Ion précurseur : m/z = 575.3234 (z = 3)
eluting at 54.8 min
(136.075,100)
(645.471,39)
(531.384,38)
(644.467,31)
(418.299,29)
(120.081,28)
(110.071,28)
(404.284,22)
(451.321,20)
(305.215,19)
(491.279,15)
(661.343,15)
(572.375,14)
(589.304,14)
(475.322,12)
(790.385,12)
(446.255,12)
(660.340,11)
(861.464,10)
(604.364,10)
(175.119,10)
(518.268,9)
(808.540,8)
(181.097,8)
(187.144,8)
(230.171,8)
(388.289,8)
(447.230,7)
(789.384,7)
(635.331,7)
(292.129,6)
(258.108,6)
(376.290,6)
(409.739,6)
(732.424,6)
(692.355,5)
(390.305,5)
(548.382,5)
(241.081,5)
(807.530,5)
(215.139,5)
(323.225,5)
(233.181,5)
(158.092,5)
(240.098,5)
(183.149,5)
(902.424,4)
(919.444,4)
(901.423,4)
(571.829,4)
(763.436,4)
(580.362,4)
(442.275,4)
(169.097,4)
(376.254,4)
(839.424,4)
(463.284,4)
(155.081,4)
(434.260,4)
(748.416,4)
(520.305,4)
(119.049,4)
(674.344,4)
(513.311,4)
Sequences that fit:
1. (+304.21)-LILYQEAAATNGR, 90%
Molecular formula: C70[13C]7H127N19[15N]2O23; Bonds covered: 10 of 12; Protein: Nucleoporin NDC1 (NDC1, Q9BTX1); Residues: 380-392; Observed mass: 1722.948 Da; Order not fixed by the main ion series: T10-G12
Peak annotations: immonium Y 136.075; y1-17 158.092; y1 175.119; cleaved tag 305.215; a1 390.305; b1 418.299; y4 447.230; y5 518.268; b2 531.384; y6 589.304; b3 644.467; y7 660.340; y8 789.384; b4 807.530

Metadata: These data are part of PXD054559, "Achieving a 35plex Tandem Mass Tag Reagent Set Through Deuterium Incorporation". This one is from Homo sapiens. Conditions of this sample: material: cells. Cleavage enzyme: trypsin. For these spectra the fragmentation method was HCD.